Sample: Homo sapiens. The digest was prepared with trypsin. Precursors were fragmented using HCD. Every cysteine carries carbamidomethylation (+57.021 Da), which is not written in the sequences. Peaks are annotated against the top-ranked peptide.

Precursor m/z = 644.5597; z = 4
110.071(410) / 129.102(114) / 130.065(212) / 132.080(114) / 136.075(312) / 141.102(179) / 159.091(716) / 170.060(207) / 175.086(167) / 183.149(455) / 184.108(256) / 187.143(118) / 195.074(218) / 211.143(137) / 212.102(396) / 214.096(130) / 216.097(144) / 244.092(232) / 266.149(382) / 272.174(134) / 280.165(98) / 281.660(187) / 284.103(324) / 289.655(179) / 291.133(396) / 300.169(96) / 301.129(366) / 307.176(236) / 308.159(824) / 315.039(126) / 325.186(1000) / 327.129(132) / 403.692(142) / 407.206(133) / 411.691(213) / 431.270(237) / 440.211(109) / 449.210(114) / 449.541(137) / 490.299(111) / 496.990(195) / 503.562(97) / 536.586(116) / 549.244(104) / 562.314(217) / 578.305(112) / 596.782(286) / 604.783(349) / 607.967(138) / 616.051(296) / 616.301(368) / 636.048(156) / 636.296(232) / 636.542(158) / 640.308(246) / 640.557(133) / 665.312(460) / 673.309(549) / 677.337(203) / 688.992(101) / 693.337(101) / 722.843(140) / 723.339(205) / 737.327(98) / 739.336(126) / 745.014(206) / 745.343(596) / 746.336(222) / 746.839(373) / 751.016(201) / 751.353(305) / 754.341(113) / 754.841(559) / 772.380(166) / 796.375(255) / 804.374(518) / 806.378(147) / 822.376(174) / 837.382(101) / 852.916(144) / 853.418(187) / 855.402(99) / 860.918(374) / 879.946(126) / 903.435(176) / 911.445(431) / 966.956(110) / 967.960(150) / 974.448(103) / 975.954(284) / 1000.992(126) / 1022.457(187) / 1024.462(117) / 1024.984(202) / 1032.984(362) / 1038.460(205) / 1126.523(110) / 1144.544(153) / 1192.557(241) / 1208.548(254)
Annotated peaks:
431.270 y3 +QRK
578.305 y4 +M[+15.9949]
289.655 y4^2
693.337 y5 +D
822.376 y6 +E
411.691 y6^2
1038.460 y8 +TD
1208.548 y10 +GI
604.783 y10^2
673.309 y11^2 +H
449.210 y11^3
754.841 y12^2 +Y
503.562 y12^3
804.374 y13^2 +V
536.586 y13^3
860.918 y14^2 +L
911.445 y15^2 +T
607.967 y15^3
975.954 y16^2 +E
1032.984 y17^2 +N
688.992 y17^3
751.016 y18^3 +W
616.051 y20^4 +PI
212.102 b2 +NP
325.186 b3 +I
754.341 b6 +WNE
855.402 b7 +T
129.102 y1-H2O
974.448 y8-CH4SO
722.843 y12-CH4SO^2
746.336 y12-NH3^2
772.380 y13-CH4SO^2
966.956 y16-H2O^2
1024.462 y17-NH3^2
195.074 b2-NH3
307.176 b3-H2O
308.159 b3-NH3
737.327 b6-NH3
837.382 b7-H2O
184.108 a2
640.308 p-NH3^4
183.149 internal PI-CO
211.143 internal PI
216.097 internal NE-CO
244.092 internal NE
272.174 internal IW-CO
300.169 internal IW
301.129 internal WN
110.071 immonium H
136.075 immonium Y
159.091 immonium W
449.541 y11^3 13C
616.301 y20^4 13C
640.557 p-NH3^4 13C
723.339 y12-CH4SO^2 13C
746.839 y12-NH3^2 13C
751.353 y18^3 13C
Potential peptides:
* NPIWNETLVYHGITDEDM[+15.9949]QRK 98%
Modified residues: oxidation on M18 | Monoisotopic mass: 2574.2173 Da | Precursor mass error: -2.9 ppm | Matched intensity: 64% | Bond coverage: 16 of 20 | Source protein: Rabphilin-3A (RPH3A, Q9Y2J0) | Protein positions: 456-476 | Taxon: Homo sapiens | Observed mass: 2574.210 Da